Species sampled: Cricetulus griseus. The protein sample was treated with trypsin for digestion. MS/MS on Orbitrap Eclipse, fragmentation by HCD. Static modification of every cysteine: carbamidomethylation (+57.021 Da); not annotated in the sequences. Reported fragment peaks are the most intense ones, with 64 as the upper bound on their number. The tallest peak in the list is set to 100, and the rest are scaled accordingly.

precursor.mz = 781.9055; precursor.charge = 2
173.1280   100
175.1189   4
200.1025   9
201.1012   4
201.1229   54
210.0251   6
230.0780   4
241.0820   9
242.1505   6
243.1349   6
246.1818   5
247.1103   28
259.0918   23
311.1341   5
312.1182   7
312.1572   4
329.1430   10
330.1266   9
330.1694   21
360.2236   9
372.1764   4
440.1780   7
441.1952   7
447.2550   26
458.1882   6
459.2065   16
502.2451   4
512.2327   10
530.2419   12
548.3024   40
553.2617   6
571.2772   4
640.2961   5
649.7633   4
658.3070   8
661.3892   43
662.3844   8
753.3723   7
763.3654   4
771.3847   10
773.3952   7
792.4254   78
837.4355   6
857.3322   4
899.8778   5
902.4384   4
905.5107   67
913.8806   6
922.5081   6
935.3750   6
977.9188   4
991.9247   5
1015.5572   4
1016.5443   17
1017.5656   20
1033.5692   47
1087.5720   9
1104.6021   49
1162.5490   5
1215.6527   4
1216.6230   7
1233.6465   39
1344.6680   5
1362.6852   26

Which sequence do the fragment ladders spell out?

Since the precursor at m/z 781.9055 has charge 2+, its neutral mass is 1561.796 Da.

y series, reading in from the C-terminus, initial value water plus a proton (19.018):
y2 246.1818: +227.1640 = perhaps K + V (order unknown)
y3 360.2236: +114.0418 = N
y4 447.2550: +87.0314 = S
y5 548.3024: +101.0474 = T
y6 661.3892: +113.0868 = L/I
y7 792.4254: +131.0362 = M
y8 905.5107: +113.0853 = L/I
y9 1033.5692: +128.0585 = Q
y10 1104.6021: +71.0329 = A
y11 1233.6465: +129.0444 = E
y12 1362.6852: +129.0387 = E
From the end of the y ladder to the whole peptide (MH+): 200.12 = perhaps L/I + S, or T + V (order unknown)

The b ions, taken from the N-terminus, build up from a proton (1.007):
b2 201.1229: +200.1156 = perhaps L/I + S, or T + V (order unknown)
b3 330.1694: +129.0465 = E
b4 459.2065: +129.0371 = E
b5 530.2419: +71.0354 = A
b6 658.3070: +128.0651 = Q
b7 771.3847: +113.0777 = L/I
b8 902.4384: +131.0537 = M

The steps fix [gap 200.1156]EEAQLMLTSN[gap 227.1640], where a mass stands for residues that they leave open. Any L could be I.

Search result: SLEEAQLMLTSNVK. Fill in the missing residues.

SL accounts for the 200.1156 gap (calc. 200.116).
VK accounts for the 227.1640 gap (calc. 227.163).
Total: 1561.802 Da calculated, 1561.796 Da from the precursor.

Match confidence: confident
Assigned peaks: 173.1280: a2+, 200.1025: int AQ, 201.1229: b2+, 241.0820: int EE-H2O, 242.1505: int QL, 243.1349: int LE, 246.1818: y2+, 259.0918: int EE, 311.1341: int EAQ-H2O, 312.1182: int EEA-H2O, 312.1572: b3-H2O+, 329.1430: int EAQ, 330.1266: int EEA, 330.1694: b3+, 360.2236: y3+, 372.1764: int LEE, 441.1952: b4-H2O+, 447.2550: y4+, 458.1882: int EEAQ, 459.2065: b4+, 512.2327: b5-H2O+, 530.2419: b5+, 548.3024: y5+, 640.2961: b6-H2O+, 658.3070: b6+, 661.3892: y6+, 753.3723: b7-H2O+, 771.3847: b7+, 773.3952: precursor-NH3++, 792.4254: y7+, 902.4384: b8+, 905.5107: y8+, 1015.5572: y9-H2O+, 1016.5443: y9-NH3+, 1033.5692: y9+, 1087.5720: y10-NH3+, 1104.6021: y10+, 1215.6527: y11-H2O+, 1216.6230: y11-NH3+, 1233.6465: y11+, 1344.6680: y12-H2O+, 1362.6852: y12+